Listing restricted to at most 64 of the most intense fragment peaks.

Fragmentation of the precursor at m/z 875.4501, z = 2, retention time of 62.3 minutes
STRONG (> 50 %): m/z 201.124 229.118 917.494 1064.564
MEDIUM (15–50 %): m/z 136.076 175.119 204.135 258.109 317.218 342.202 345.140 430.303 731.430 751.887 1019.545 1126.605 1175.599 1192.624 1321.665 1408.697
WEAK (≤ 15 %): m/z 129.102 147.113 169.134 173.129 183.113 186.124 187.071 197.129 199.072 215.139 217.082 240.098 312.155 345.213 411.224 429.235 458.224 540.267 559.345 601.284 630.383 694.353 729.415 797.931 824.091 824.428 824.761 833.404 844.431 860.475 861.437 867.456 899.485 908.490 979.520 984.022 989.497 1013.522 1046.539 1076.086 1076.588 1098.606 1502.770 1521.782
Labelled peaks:
147.113,y1
204.135,y2
317.218,y3
430.303,y4
559.345,y5
630.383,y6
731.430,y7
860.475,y8
917.494,y9
1064.564,y10
1192.624,y11
1321.665,y12
1408.697,y13
1521.782,y14
229.118,b2
342.202,b3
429.235,b4
833.404,b7
129.102,y1-H2O
186.124,y2-H2O
899.485,y9-H2O
1175.599,y11-NH3
411.224,b4-H2O
540.267,b5-H2O
201.124,a2
187.071,internal GE
199.072,internal SE-H2O
217.082,internal SE
240.098,internal EQ-H2O
258.109,internal EQ
345.140,internal SEQ
458.224,internal LSEQ
What it could be:
1. DILSEQFGETAELLGK (confidence 0.99)
Mods: none
Chemical formula: C77H124N18O28
Calculated monoisotopic mass: 1748.8832 Da
Precursor error: +1.4 ppm
Share of listed intensity explained: 69%
Cleavages seen: 14 of 15
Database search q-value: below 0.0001
Source protein: Transcriptional accessory protein (tex, Q0KBQ7)
Protein positions: 174-189

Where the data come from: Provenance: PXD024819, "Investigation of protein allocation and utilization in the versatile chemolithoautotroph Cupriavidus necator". The sample was sourced from Cupriavidus necator H16. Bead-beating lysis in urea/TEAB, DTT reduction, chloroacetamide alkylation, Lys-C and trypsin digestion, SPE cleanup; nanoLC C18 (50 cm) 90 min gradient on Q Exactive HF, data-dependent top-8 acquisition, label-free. Experimental condition: strain: H16 (DSM 428); genome: GCA_000009285.2; material: whole cells; setting: chemostat steady state; medium: minimal medium, ammonium limitation (fructose carbon source); dilution rate: 0.25 per hour. Protein digestion was performed with trypsin. Run on Q Exactive HF, fragmented with HCD.